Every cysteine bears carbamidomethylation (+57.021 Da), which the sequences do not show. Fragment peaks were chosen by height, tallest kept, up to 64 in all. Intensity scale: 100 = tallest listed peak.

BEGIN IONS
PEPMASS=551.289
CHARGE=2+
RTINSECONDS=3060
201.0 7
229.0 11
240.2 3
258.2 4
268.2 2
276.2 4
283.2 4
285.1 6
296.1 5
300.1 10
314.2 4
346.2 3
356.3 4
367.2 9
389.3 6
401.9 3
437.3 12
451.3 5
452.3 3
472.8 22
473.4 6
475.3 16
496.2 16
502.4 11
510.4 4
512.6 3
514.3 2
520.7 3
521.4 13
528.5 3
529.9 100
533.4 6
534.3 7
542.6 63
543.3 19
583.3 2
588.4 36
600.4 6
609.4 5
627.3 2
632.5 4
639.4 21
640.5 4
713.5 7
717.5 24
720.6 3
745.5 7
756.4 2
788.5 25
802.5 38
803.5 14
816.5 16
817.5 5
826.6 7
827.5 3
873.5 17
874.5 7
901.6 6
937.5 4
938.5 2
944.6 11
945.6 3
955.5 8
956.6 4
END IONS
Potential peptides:
- [+43.0058]-NAAYHIIEK [more likely than not, 80%]
- another sequence or form [less likely, 20%]
Measured neutral mass: 1100.563 Da
Peak labels: [(276.2, "y2"), (389.3, "y3"), (502.4, "y4"), (639.4, "y5"), (802.5, "y6"), (873.5, "y7"), (437.3, "y7²⁺"), (944.6, "y8"), (472.8, "y8²⁺"), (229.0, "b2"), (300.1, "b3"), (600.4, "b5"), (713.5, "b6"), (826.6, "b7"), (955.5, "b8"), (258.2, "y2-H2O"), (283.2, "b3-NH3"), (583.3, "b5-NH3"), (937.5, "b8-H2O"), (201.0, "a2"), (542.6, "parent-H2O²⁺"), (640.5, "y5 M+1"), (803.5, "y6 M+1"), (827.5, "b7 M+1"), (874.5, "y7 M+1"), (945.6, "y8 M+1"), (956.6, "b8 M+1")]

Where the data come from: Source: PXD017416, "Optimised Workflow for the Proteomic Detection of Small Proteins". Species sampled: Bacillus subtilis subsp. subtilis str. 168. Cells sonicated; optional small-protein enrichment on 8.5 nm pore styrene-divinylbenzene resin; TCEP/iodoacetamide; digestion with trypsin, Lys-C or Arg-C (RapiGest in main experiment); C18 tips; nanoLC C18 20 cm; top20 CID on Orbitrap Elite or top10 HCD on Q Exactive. Recorded for this sample: strain: 168 trp+; material: cells; extract: Lys-C digest; method: LTQ Orbitrap Elite, CID. The peptides result from digestion with trypsin. Fragmentation mode: CID. Fragment m/z values are accurate only to about 0.5.